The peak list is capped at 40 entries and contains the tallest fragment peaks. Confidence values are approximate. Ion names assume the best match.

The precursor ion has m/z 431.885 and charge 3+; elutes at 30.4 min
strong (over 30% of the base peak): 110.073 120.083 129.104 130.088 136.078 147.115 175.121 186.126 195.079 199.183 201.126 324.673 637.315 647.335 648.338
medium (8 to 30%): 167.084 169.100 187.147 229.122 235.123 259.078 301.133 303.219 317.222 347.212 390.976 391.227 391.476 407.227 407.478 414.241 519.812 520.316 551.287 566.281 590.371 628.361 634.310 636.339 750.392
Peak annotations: {"110.073": "Imm-H", "120.083": "Imm-F", "129.104": "y1-H2O", "130.088": "y1-NH3", "136.078": "Imm-Y", "147.115": "y1", "301.133": "b2", "317.222": "y3", "636.339": "y6", "750.392": "y7"}
Candidate: YHKN(deam)NDGFGLK
ID confidence: 55%
Competing matches: YHKNN(deam)DGFGLK (30%); none of these (15%)
The site of the modification is ambiguous.
Source protein: HIT family protein (hinT, A0A1D2KB85)
Residues: 109-119

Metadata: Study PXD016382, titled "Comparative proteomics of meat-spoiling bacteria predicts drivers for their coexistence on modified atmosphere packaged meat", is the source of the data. The sample: material: bacterial cells; medium: meat simulation medium; time: exponential growth phase. Cleaved with trypsin. How were the spectra acquired? On Q Exactive HF-X, using HCD.